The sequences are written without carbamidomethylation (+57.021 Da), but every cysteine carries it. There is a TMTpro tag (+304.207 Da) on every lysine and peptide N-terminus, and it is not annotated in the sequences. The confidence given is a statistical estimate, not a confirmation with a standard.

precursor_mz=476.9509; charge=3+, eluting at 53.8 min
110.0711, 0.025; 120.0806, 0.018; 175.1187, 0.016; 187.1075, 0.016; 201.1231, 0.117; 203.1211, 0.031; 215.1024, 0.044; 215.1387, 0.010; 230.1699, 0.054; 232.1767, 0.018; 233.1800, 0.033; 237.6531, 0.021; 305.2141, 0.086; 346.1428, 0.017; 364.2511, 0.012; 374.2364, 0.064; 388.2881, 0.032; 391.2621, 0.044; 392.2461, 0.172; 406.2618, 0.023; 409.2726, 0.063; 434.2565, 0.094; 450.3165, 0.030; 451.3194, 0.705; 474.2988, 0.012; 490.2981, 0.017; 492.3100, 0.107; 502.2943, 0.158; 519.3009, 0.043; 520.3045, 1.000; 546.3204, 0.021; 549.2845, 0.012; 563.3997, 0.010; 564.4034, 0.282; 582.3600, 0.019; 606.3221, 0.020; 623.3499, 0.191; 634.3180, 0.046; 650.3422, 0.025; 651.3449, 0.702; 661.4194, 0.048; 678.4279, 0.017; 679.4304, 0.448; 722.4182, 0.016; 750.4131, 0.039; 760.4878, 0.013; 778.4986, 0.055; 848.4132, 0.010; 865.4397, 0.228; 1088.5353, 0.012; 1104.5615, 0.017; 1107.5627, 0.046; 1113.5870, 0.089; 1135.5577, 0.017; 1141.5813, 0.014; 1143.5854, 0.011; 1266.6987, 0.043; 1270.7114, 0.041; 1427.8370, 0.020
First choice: SQMVDLK [99%]
Formula: C50[13C]14H111N11[15N]4O18S; Error: +0.4 ppm; Cleavages seen: 6 of 6; Source protein: F-box only protein 6 (Fbxo6, Q923V4); Species: Rattus norvegicus; Residues the ladder does not order: none
Identified fragments: 451.3194 y1, 564.4034 y2, 679.4304 y3, 778.4986 y4, 519.3009 y6²⁺, 392.2461 b1, 520.3045 b2, 651.3449 b3, 750.4131 b4, 865.4397 b5, 661.4194 y3-H2O, 760.4878 y4-H2O, 502.2943 b2-H2O, 634.3180 b3-NH3, 848.4132 b5-NH3, 364.2511 a1, 492.3100 a2, 623.3499 a3, 722.4182 a4, 187.1075 int. VD-CO, 215.1024 int. VD, 346.1428 int. MVD, 305.2141 tag ion

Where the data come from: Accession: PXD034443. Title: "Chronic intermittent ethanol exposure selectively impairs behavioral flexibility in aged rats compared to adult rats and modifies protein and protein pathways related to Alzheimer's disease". Sample source (organism): Rattus norvegicus. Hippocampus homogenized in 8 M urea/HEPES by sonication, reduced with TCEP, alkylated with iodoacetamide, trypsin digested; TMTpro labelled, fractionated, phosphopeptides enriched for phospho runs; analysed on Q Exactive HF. Digestion of the proteins employed trypsin. Instrument = Q Exactive HF.